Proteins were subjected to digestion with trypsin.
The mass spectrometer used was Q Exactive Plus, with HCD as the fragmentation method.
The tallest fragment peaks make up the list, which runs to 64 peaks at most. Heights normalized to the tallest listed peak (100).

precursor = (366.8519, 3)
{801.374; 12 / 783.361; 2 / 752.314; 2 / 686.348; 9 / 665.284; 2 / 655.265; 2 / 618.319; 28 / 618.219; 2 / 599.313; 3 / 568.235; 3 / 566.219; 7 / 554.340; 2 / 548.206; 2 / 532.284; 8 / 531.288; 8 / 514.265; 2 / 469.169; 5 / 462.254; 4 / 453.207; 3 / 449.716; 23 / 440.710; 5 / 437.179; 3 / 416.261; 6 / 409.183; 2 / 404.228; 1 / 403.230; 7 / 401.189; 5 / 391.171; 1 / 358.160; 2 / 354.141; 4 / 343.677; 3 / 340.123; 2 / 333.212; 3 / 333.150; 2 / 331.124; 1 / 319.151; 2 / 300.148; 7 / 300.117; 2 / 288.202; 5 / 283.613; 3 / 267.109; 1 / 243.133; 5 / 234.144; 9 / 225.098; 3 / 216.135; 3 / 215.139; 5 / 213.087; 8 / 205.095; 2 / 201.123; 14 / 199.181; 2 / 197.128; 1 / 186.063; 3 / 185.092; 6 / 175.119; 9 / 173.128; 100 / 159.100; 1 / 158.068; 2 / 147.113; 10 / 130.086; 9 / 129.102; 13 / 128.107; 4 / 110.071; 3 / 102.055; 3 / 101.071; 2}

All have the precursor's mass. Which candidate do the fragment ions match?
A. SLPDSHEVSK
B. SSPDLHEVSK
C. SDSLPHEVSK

Choice A (SLPDSHEVSK). Matched b and y ions stand at 12 for A, 6 for B and 6 for C.

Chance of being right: 0.99
Identified fragments: 147.113 y1; 234.144 y2; 333.212 y3; 462.254 y4; 599.313 y5; 686.348 y6; 343.677 y6^2+; 801.374 y7; 401.189 y7^2+; 449.716 y8^2+; 300.148 y8^3+; 201.123 b2; 319.151 b6^2+; 129.102 y1-18; 130.086 y1-17; 216.135 y2-18; 783.361 y7-18; 440.710 y8-18^2+; 173.128 a2; 185.092 int PD-28; 213.087 int PD; 225.098 int SH; 267.109 int HE; 300.117 int PDS; 340.123 int DSH; 354.141 int SHE; 437.179 int PDSH; 453.207 int SHEV; 469.169 int DSHE; 566.219 int PDSHE; 665.284 int PDSHEV; 102.055 immonium E; 110.071 immonium H